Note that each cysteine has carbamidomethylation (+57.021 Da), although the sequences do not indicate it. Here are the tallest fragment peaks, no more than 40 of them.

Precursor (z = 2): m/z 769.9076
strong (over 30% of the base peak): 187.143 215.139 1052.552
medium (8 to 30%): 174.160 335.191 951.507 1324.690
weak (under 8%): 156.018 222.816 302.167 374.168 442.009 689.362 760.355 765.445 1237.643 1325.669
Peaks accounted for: 187.143 a(2) | 1052.552 y(10) | 215.139 b(2) | 951.507 y(9) | 1324.690 y(13) | 335.191 y(3) | 765.445 y(7) | 1237.643 y(12) | 374.168 int SGQT | 302.167 b(3)
Proposed peptide: TLSGQTGEAFLVSTK [fairly high, 90%]
Formula: C67H111N17O24 | Calculated monoisotopic mass: 1537.7988 Da | Precursor mass error: +1.2 ppm | Bonds covered: 6 of 14 | Species: Caenorhabditis elegans | Observed mass: 1537.801 Da | Stretches of unproven order: T1-L2, G4-Q5, G7-E8, A9-V12, S13-K15

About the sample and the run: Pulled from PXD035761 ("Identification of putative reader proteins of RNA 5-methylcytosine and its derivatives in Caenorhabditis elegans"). Material from Caenorhabditis elegans was analysed. Sample details: material: whole worm lysate, RNA bait pulldown; time: gravid adult; medium: NGM plates with E. coli HB101. Proteins were subjected to digestion with trypsin. The spectra were recorded on Q Exactive. Multiply charged fragments may be listed at their singly charged m/z, since the data were charge-deconvoluted.